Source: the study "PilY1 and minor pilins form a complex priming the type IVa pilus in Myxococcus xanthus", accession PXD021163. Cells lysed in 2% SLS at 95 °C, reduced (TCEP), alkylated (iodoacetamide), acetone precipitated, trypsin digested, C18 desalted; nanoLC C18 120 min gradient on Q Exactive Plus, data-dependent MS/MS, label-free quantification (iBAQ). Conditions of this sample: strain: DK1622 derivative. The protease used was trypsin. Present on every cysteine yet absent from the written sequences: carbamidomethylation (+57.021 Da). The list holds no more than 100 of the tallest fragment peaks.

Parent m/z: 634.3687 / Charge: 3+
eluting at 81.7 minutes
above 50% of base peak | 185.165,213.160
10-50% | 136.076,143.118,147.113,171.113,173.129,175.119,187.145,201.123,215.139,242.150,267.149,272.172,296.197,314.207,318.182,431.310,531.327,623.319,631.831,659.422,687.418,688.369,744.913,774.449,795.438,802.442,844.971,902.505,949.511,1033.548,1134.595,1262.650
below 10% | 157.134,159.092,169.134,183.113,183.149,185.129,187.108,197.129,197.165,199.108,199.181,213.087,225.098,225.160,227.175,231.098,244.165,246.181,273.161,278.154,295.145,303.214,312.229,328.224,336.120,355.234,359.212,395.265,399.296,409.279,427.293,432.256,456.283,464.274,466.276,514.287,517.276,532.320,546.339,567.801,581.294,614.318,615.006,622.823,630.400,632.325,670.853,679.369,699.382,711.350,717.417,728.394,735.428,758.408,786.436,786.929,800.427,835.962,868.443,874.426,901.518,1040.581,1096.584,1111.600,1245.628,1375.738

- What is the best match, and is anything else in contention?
  1) VLVTLLQTMQDLDKKR: 0.99

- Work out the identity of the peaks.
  [(175.119, "y1"), (303.214, "y2"), (431.310, "y3"), (546.339, "y4"), (659.422, "y5"), (774.449, "y6"), (902.505, "y7"), (1033.548, "y8"), (517.276, "y8^2"), (1134.595, "y9"), (567.801, "y9^2"), (1262.650, "y10"), (631.831, "y10^2"), (1375.738, "y11"), (688.369, "y11^2"), (744.913, "y12^2"), (795.438, "y13^2"), (844.971, "y14^2"), (901.518, "y15^2"), (213.160, "b2"), (312.229, "b3"), (1245.628, "y10-17"), (622.823, "y10-18^2"), (623.319, "y10-17^2"), (679.369, "y11-18^2"), (786.436, "y13-18^2"), (786.929, "y13-17^2"), (835.962, "y14-18^2"), (395.265, "b4-18"), (185.165, "a2"), (173.129, "int. VT-28"), (183.113, "int. VT-18"), (187.145, "int. TL-28"), (197.129, "int. TL-18"), (199.181, "int. LL-28"), (201.123, "int. VT"), (215.139, "int. TL"), (227.175, "int. LL"), (242.150, "int. LQ"), (296.197, "int. LVT-18"), (314.207, "int. LVT"), (328.224, "int. TLL"), (355.234, "int. LLQ"), (427.293, "int. LVTL"), (456.283, "int. TLLQ")]

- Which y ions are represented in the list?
  y1, y2, y3, y4, y5, y6, y7, y8, y9, y10, y11, y12, y13, y14 and y15.

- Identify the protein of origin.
  acetyl-CoA C-acetyltransferase (MXAN_3791, Q1D5V0), residues 359 to 374.